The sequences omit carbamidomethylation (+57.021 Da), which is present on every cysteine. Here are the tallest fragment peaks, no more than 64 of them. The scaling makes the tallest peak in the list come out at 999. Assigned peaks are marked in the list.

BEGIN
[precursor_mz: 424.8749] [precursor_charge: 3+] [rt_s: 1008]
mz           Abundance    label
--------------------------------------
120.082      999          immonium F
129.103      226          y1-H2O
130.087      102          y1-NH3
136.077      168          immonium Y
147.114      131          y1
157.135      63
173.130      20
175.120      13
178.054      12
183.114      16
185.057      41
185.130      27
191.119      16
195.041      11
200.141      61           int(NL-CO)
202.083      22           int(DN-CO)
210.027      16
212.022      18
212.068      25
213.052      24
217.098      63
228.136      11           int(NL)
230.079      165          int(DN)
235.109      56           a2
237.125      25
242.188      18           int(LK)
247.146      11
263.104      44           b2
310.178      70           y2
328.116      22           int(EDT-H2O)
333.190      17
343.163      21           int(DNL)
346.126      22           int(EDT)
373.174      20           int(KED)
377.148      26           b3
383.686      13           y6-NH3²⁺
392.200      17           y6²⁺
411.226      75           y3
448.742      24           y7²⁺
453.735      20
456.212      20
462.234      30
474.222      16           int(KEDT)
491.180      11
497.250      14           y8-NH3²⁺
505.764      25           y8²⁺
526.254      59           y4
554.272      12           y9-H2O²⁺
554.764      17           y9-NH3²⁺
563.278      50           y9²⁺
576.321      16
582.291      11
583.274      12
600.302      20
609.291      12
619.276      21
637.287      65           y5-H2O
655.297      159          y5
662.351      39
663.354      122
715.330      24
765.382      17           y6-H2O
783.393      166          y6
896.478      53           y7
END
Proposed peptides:
#1 FDNLKEDTYK | confident
Modifications: none; Elemental formula: C57H85N13O20; Precursor mass error: -0.4 ppm; Share of listed intensity explained: 79%; Bonds covered: 9 of 9; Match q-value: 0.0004; Precursor neutral mass: 1271.603 Da; Stretches of unproven order: none

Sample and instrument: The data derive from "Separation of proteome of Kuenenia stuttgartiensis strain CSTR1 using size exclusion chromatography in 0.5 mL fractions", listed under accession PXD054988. This sample is of Candidatus Kuenenia stuttgartensis origin. French press lysis, SEC (Superdex 200, 100 mM ammonium bicarbonate), GAPDH internal standard, DTT/IAA, trypsin digestion, C18 desalting, nano-LC-MS/MS on Orbitrap Fusion, 60 min gradient. Recorded for this sample: run type: fraction series; strain: CSTR1; material: cell extract; extract: size exclusion fraction F4 (0.5 mL); fraction: F4. Proteins were digested with trypsin. MS/MS on Orbitrap Fusion, fragmentation by HCD.